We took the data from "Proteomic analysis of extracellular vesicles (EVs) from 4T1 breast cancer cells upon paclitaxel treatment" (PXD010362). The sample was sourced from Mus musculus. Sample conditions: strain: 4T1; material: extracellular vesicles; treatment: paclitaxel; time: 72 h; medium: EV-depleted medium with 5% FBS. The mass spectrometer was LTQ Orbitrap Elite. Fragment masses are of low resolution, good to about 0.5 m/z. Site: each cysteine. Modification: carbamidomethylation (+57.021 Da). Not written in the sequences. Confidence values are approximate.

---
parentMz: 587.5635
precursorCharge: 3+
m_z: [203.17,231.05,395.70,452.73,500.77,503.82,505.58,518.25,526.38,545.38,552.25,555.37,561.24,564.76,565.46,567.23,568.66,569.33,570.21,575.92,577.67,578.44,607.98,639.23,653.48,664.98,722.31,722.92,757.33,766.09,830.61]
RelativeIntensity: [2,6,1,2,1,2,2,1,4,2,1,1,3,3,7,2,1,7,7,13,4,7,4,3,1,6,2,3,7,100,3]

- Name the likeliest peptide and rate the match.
  TESDNYFNHCCGTR [99%]

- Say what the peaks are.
  203.17 is a2, 231.05 is b2, 526.38 is y8^2, 607.98 is y9^2, 664.98 is y10^2, 722.31 is y11^2, 766.09 is y12^2, 830.61 is y13^2

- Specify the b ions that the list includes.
  b2.

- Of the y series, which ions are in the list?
  y8, y9, y10, y11, y12 and y13.